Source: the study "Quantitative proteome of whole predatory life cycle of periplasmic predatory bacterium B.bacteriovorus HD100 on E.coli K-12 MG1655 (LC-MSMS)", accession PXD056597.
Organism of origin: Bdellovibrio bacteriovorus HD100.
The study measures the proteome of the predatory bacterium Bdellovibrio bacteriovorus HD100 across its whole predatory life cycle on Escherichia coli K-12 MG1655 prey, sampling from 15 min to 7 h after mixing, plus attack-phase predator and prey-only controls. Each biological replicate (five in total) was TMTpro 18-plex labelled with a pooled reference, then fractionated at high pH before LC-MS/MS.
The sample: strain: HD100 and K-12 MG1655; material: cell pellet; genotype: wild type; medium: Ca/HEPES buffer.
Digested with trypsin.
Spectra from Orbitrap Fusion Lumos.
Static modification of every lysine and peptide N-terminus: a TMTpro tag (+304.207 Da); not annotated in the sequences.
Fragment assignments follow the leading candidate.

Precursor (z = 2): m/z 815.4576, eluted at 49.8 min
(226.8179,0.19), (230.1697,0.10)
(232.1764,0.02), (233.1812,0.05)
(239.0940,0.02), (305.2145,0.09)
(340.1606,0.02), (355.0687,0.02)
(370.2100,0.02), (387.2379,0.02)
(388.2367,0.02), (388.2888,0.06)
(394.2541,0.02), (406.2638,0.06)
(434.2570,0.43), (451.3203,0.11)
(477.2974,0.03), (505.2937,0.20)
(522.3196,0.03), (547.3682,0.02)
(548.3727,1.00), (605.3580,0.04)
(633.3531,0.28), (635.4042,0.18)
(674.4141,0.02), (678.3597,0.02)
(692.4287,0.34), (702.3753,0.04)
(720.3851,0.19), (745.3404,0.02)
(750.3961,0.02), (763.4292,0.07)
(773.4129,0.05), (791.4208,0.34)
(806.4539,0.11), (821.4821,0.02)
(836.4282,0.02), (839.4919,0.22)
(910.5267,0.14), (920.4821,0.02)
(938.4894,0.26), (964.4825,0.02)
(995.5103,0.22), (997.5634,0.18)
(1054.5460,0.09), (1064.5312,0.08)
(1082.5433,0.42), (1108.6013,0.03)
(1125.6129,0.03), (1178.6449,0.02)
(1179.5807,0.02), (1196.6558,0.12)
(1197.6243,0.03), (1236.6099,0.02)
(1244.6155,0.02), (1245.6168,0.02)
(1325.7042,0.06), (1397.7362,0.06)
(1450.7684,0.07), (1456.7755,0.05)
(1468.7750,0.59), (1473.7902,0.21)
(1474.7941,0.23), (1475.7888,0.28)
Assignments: y1 (451.3203), y2 (548.3727), y3 (635.4042), y4 (692.4287), y5 (839.4919), y6 (910.5267), y7 (997.5634), y8 (1125.6129), y9 (1196.6558), b1 (434.2570), b2 (505.2937), b3 (633.3531), b4 (720.3851), b5 (791.4208), b6 (938.4894), b7 (995.5103), b8 (1082.5433), y4-H2O (674.4141), y5-H2O (821.4821), y8-NH3 (1108.6013), y9-H2O (1178.6449), b4-H2O (702.3753), b5-H2O (773.4129), b6-H2O (920.4821), b8-H2O (1064.5312), a1 (406.2638), a2 (477.2974), a3 (605.3580), a5 (763.4292), a8 (1054.5460), p-H2O^2+ (806.4539), cleaved tag (305.2145)
Suggested sequence: EAQSAFGSPK (0.99)
Chemical formula: C60[13C]14H118N14[15N]4O22; Monoisotopic mass: 1628.9019 Da; Error: -0.8 ppm; Share of listed intensity explained: 70%; Bond coverage: 9 of 9; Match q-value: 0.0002; From protein: Pyruvate carboxylase (Bd3578, Q6MHG7); Taxon: Bdellovibrio bacteriovorus; Precursor neutral mass: 1628.901 Da